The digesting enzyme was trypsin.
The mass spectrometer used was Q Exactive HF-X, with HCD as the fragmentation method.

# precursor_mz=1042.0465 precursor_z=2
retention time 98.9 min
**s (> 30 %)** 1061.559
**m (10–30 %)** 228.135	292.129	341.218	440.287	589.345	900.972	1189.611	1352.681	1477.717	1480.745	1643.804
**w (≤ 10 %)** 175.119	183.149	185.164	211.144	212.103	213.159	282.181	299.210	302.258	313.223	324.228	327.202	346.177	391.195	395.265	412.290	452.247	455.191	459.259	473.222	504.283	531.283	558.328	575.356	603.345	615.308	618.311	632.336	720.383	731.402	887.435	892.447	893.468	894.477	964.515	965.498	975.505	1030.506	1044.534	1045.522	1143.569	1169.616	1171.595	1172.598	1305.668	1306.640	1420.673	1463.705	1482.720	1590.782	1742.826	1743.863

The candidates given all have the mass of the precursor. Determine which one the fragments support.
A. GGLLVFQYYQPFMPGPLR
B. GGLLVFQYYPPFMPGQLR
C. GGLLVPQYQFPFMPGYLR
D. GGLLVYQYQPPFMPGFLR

GGLLVYQYQPPFMPGFLR, choice D. Matches among the b and y ions: 6 for A, 5 for B, 5 for C and 16 for D.

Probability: 0.99
Ion assignments:
  175.119 y1
  589.345 y5
  720.383 y6
  964.515 y8
  1061.559 y9
  531.283 y9(2+)
  1189.611 y10
  1352.681 y11
  1480.745 y12
  1643.804 y13
  228.135 b3
  341.218 b4
  440.287 b5
  603.345 b6
  731.402 b7
  894.477 b8
  1044.534 y9-NH3
  1172.598 y10-NH3
  1463.705 y12-NH3
  1477.717 b13-NH3
  313.223 a4
  412.290 a5
  575.356 a6
  185.164 internal-LV-CO
  213.159 internal-LV
  292.129 internal-YQ
  391.195 internal-VYQ
  455.191 internal-YQY
  473.222 internal-PPFM
  504.283 internal-LVYQ